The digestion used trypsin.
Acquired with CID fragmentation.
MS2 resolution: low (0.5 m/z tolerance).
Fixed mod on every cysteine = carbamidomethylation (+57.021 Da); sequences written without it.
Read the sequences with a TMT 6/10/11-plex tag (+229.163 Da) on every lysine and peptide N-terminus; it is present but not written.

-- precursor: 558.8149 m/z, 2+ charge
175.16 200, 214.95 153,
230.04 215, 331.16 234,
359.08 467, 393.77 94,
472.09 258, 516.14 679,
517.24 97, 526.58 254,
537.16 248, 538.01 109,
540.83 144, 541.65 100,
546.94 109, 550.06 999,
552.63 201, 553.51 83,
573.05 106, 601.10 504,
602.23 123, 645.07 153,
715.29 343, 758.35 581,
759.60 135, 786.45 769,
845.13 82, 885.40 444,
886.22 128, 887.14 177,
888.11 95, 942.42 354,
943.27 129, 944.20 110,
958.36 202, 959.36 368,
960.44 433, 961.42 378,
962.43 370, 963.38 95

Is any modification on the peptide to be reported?
No, none to report.

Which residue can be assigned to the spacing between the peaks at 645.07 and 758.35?
The residue matching the gap of 113.28 is leucine or isoleucine (L/I), residue mass 113.08.

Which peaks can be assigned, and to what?
175.16 y1, 214.95 y2-NH3, 331.16 y3 or a1, 359.08 b1, 472.09 b2, 516.14 y5, 517.24 y5 iso1, 550.06 precursor-H2O²⁺, 601.10 b3, 602.23 b3 iso1, 645.07 y6, 715.29 b4, 758.35 y7, 786.45 b5, 885.40 b6, 886.22 b6 iso1, 942.42 b7, 943.27 b7 iso1

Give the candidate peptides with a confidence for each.
ELENAVGR
Confidence: very high, 99%

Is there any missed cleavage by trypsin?
The peptide contains none.